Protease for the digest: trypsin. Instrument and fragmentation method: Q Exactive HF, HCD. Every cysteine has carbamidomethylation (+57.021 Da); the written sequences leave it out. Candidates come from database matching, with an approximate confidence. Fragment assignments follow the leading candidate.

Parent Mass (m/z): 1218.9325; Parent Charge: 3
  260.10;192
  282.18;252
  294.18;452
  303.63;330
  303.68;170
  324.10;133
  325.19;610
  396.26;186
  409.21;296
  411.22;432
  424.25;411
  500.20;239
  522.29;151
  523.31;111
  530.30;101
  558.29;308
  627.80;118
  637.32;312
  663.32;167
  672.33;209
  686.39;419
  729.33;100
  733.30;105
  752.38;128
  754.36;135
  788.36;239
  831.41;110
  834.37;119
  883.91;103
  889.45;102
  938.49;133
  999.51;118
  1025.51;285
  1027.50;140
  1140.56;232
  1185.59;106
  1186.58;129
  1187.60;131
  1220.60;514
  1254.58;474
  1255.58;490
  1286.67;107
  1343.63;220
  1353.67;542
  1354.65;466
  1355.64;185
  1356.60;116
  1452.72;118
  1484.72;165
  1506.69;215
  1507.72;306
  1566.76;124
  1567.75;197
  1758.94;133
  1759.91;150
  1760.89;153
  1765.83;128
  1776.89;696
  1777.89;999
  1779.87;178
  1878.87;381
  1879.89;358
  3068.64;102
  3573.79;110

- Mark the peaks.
  * 260.10 = int. CV
* 282.18 = b_3
* 294.18 = y_2
* 324.10 = int. YC
* 325.19 = int. PLN
* 409.21 = y_3
* 411.22 = b_4
* 424.25 = int. PLNV
* 500.20 = int. PTDAD
* 522.29 = y_4
* 530.30 = a_5
* 558.29 = b_5
* 627.80 = y_11++
* 637.32 = y_5
* 663.32 = b_13-H2O++
* 672.33 = b_13++
* 686.39 = b_6
* 831.41 = y_15-H2O++
* 938.49 = y_8
* 999.51 = b_9
* 1025.51 = y_9
* 1140.56 = y_10
* 1185.59 = b_11
* 1186.58 = y_32+++
* 1254.58 = y_11
* 1255.58 = b_12-NH3
* 1343.63 = b_13
* 1353.67 = y_12
* 1452.72 = y_13
* 1506.69 = b_14
* 1566.76 = y_14
* 1567.75 = y_14 M+1
* 1759.91 = y_16-NH3
* 1765.83 = b_16
* 1776.89 = y_16
* 1777.89 = y_16 M+1
* 1878.87 = b_17

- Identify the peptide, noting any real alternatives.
  PALEFKPTDADSAYCVLPLNVVNDSSTLDIDFK, firm, 99%